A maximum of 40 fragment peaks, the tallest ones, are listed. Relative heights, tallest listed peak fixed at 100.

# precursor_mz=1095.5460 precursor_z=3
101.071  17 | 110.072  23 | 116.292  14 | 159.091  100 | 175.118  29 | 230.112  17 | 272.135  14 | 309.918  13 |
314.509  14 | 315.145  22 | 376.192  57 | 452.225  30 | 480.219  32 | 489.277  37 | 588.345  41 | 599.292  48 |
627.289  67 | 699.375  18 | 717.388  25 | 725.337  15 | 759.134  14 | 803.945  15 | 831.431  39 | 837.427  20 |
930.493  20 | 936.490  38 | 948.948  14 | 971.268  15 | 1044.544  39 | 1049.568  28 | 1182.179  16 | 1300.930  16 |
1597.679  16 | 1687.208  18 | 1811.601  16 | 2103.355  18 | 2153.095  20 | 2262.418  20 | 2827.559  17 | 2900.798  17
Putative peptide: LNDHFPLVIWQTGSGTQTNMNVNEVISNR
ID confidence: 0.90
Mods: none
Elemental formula: C142H222N42O46S
Calculated mass: 3283.6044 Da
Precursor error: +3.6 ppm
Cleavages seen: 13 of 28
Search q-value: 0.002
Measured neutral mass: 3283.616 Da
Explained peaks:
101.071  17 (immonium Q) | 110.072  23 (immonium H) | 116.292  14 (?) | 159.091  100 (immonium W) | 175.118  29 (y1) | 230.112  17 (int QT) | 272.135  14 (y2-NH3) | 309.918  13 (?) |
314.509  14 (?) | 315.145  22 (int WQ) | 376.192  57 (y3) | 452.225  30 (a4) | 480.219  32 (b4) | 489.277  37 (y4) | 588.345  41 (y5) | 599.292  48 (a5) |
627.289  67 (b5) | 699.375  18 (y6-H2O) | 717.388  25 (y6) | 725.337  15 (?) | 759.134  14 (?) | 803.945  15 (?) | 831.431  39 (y7) | 837.427  20 (b7) |
930.493  20 (y8) | 936.490  38 (b8) | 948.948  14 (?) | 971.268  15 (?) | 1044.544  39 (y9) | 1049.568  28 (b9) | 1182.179  16 (?) | 1300.930  16 (?) |
1597.679  16 (?) | 1687.208  18 (?) | 1811.601  16 (?) | 2103.355  18 (?) | 2153.095  20 (?) | 2262.418  20 (?) | 2827.559  17 (?) | 2900.798  17 (?)

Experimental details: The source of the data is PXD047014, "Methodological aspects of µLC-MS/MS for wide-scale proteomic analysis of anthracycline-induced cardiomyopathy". The origin of the sample is Oryctolagus cuniculus. Conditions of this sample: strain: New Zealand White; material: left ventricular myocardium; tmt channels: daunorubicin-treated and saline control, 3 animals each. Cleavage enzyme: trypsin. Recorded with HCD fragmentation (instrument: Q Exactive).